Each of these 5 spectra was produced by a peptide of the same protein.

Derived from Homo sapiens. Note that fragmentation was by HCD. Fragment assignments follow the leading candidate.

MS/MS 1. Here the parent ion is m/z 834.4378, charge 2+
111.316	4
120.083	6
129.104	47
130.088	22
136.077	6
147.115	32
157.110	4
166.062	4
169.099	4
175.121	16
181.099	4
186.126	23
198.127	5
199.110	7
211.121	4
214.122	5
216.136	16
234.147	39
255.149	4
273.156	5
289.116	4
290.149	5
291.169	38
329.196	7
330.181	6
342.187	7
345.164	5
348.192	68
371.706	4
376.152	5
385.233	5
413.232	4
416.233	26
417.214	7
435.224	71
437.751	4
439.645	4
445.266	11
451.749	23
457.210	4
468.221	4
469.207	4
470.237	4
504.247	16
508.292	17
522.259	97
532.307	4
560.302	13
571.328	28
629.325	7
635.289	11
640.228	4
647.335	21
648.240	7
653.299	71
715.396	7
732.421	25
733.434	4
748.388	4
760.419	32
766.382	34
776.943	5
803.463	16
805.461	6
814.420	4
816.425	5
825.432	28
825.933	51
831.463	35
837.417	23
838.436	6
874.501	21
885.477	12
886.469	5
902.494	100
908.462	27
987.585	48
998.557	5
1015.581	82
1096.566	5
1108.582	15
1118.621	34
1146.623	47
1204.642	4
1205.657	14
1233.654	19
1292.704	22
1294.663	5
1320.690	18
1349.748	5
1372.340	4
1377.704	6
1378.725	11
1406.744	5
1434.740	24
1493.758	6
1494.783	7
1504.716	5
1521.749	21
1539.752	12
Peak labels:
F immonium: 120.08
y1-H2O: 129.10
y1-NH3: 130.09
y1: 147.12
b2-NH3: 211.12
y2-H2O: 216.14
y2: 234.15
y3-H2O: 273.16
internal SSGG: 289.12
y3: 291.17
y4-H2O: 330.18
b3: 342.19
y4: 348.19
a4: 385.23
b4: 413.23
b8(2+): 416.23
y5-H2O: 417.21
y5: 435.22
b9(2+): 451.75
y6-H2O: 504.25
b10(2+): 508.29
y6: 522.26
a5: 532.31
b5: 560.30
b6-H2O: 629.33
y7-H2O: 635.29
b6: 647.34
y7: 653.30
a7: 732.42
b7: 760.42
y8: 766.38
a8: 803.46
b8-NH3: 814.42
p-H2O(2+): 825.43
p-NH3(2+): 825.93
b8: 831.46
y9: 837.42
a9: 874.50
b9-NH3: 885.48
b9: 902.49
y10: 908.46
a10: 987.59
b10-NH3: 998.56
b10: 1015.58
y12: 1108.58
a11: 1118.62
b11: 1146.62
a12: 1205.66
b12: 1233.65
b13: 1320.69
b14: 1377.70
a15: 1406.74
b15: 1434.74
y16-H2O: 1493.76
b16: 1521.75
Possible peptides: {"RANAFSIAALMSSGGSK": "almost certain, 99%"}

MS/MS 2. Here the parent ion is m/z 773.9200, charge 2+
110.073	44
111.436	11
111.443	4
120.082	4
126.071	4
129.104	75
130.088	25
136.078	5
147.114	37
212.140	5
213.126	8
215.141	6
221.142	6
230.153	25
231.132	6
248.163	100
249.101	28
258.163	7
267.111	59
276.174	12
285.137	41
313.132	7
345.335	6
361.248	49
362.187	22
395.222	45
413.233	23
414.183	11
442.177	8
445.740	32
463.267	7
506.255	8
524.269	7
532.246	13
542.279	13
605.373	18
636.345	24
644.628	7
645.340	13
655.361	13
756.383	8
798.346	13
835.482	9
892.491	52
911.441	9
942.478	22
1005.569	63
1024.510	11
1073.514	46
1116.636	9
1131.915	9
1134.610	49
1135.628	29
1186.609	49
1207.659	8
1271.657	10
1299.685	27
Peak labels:
H immonium: 110.07
F immonium: 120.08
y1-H2O: 129.10
y1-NH3: 130.09
y1: 147.11
internal IT: 215.14
y2-H2O: 230.15
y2-NH3: 231.13
y2: 248.16
internal HE-H2O: 249.10
b2-H2O: 258.16
internal HE: 267.11
b2: 276.17
internal FH: 285.14
y3: 361.25
b3-H2O: 395.22
b3: 413.23
internal FHE: 414.18
b4-H2O: 524.27
b4: 542.28
y5: 605.37
y11(2+): 636.35
b5: 655.36
y7: 835.48
y8: 892.49
b8: 942.48
y9: 1005.57
b9: 1073.51
y10: 1134.61
b10: 1186.61
b11: 1299.69
Possible peptides: {"KFHELGTEMIITK": "almost certain, 99%"}

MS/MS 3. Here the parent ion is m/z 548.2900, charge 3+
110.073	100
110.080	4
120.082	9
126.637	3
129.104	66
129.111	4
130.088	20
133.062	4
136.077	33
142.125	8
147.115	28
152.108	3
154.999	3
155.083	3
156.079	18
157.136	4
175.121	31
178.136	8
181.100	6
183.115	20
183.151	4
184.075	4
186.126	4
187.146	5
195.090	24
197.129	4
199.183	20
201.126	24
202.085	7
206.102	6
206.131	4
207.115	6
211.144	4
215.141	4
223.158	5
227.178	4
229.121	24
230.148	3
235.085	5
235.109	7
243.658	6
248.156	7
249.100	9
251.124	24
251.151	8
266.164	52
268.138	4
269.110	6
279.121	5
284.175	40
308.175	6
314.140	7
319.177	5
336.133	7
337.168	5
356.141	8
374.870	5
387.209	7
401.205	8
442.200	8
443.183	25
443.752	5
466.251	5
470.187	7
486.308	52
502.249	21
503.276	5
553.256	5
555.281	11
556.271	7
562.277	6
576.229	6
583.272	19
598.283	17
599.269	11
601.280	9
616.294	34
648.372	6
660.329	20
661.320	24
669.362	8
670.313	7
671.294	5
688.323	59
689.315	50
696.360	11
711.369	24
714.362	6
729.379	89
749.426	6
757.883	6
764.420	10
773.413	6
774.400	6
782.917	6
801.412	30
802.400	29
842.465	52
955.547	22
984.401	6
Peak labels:
H immonium: 110.07
y1-H2O: 129.10
y1-NH3: 130.09
y1: 147.12
internal NS-H2O: 184.08
internal HG: 195.09
internal II-CO: 199.18
a2: 201.13
internal NS: 202.09
internal HI-CO: 223.16
internal II: 227.18
b2: 229.12
internal HI: 251.15
y2-H2O: 266.16
internal MH: 269.11
y2: 284.18
internal GHI: 308.18
internal SMH: 356.14
b7(2+): 401.21
internal NSMH: 470.19
y4: 502.25
y5-H2O: 598.28
y5-NH3: 599.27
y5: 616.29
a6: 660.33
b6-H2O: 670.31
b6-NH3: 671.29
b6: 688.32
y6-H2O: 711.37
y6: 729.38
a7: 773.41
b7: 801.41
y7: 842.47
y8: 955.55
Possible peptides: {"LDQHGHIILNSMHK": "almost certain, 99%"}

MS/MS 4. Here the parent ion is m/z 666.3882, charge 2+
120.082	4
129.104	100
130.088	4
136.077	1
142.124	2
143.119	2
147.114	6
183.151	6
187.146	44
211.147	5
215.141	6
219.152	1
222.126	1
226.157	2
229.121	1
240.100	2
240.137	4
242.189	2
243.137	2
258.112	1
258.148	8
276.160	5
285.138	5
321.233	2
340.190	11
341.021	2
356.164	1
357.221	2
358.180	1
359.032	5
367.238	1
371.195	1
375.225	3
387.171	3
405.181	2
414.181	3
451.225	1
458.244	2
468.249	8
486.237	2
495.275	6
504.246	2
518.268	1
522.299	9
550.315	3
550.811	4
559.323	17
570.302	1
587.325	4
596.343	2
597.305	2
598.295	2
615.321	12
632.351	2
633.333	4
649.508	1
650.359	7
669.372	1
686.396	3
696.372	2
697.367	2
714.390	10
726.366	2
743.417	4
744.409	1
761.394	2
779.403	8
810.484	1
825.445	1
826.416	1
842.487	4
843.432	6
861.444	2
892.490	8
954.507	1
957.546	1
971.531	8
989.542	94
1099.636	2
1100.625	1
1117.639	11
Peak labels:
F immonium: 120.08
y1-H2O: 129.10
y1-NH3: 130.09
y1: 147.11
internal PL-CO: 183.15
a2: 187.15
internal PL: 211.15
b2: 215.14
internal KP: 226.16
internal VE: 229.12
internal EQ-H2O: 240.10
internal IK: 242.19
internal LE: 243.14
internal EQ: 258.11
y2-H2O: 258.15
y2: 276.16
internal PLE: 340.19
y3-H2O: 357.22
internal LEQ: 371.20
y3: 375.23
internal EQF-H2O: 387.17
internal EQF: 405.18
internal PLEQ: 468.25
y8(2+): 495.28
internal LEQF: 518.27
y4: 522.30
y9-H2O(2+): 550.32
y9-NH3(2+): 550.81
y9(2+): 559.32
internal PLEQF: 615.32
y5-H2O: 632.35
y5-NH3: 633.33
y5: 650.36
internal PLEQFV: 714.39
y6-H2O: 761.39
y6: 779.40
b7: 810.48
y7: 892.49
b8: 957.55
y8-H2O: 971.53
y8: 989.54
y9-H2O: 1099.64
y9: 1117.64
Possible peptides: {"TIKPLEQFVEK": "almost certain, 99%"}

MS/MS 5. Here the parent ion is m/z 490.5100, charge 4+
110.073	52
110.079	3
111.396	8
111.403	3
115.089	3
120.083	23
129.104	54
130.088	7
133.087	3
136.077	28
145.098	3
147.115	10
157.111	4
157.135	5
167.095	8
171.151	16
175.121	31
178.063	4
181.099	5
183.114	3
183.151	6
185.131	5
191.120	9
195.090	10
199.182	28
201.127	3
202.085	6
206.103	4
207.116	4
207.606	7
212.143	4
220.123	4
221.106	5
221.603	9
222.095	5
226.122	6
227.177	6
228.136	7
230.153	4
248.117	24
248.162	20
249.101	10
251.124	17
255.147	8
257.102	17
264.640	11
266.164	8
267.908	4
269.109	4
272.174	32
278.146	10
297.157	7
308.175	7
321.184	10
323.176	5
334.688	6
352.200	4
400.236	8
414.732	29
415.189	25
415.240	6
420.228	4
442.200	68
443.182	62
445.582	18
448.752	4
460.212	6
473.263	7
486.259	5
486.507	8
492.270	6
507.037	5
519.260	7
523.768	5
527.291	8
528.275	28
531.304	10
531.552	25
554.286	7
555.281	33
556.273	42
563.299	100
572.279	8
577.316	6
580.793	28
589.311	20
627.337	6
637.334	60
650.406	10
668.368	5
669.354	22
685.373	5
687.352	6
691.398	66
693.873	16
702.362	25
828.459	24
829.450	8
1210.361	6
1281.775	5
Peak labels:
H immonium: 110.07
Y immonium: 136.08
y1-H2O: 157.11
internal HG-CO: 167.10
y1: 175.12
internal HG: 195.09
internal II-CO: 199.18
internal NS: 202.09
b4-H2O(2+): 221.60
b4-NH3(2+): 222.10
internal QP: 226.12
internal II: 227.18
internal LN: 228.14
b2-H2O: 248.12
b2-NH3: 249.10
y2-NH3: 255.15
internal HK: 266.16
internal MH: 269.11
y2: 272.17
b5-H2O(2+): 278.15
internal GHI: 308.18
b6-H2O(2+): 334.69
y3: 400.24
y6(2+): 414.73
internal KYQ: 420.23
b4-H2O: 442.20
b4-NH3: 443.18
b4: 460.21
p-NH3(4+): 486.26
p-NH3(4+) 13C: 486.51
y8(2+): 523.77
b5-H2O: 555.28
b5-NH3: 556.27
y4: 563.30
y9-NH3(2+): 572.28
y9(2+): 580.79
y10(2+): 637.33
b6-H2O: 668.37
b6-NH3: 669.35
y5: 691.40
y11(2+): 693.87
y6: 828.46
Possible peptides: {"QHGHIILNSMHKYQPR": "almost certain, 99%"}

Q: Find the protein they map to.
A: T-box transcription factor TBX20 (TBX20, Q9UMR3).

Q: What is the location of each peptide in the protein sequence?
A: RANAFSIAALMSSGGSK (14-30), TIKPLEQFVEK (38-48), KFHELGTEMIITK (112-124), LDQHGHIILNSMHK (213-226), QHGHIILNSMHKYQPR (215-230).

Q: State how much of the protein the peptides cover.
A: Of 447 residues, they cover 59 (13%).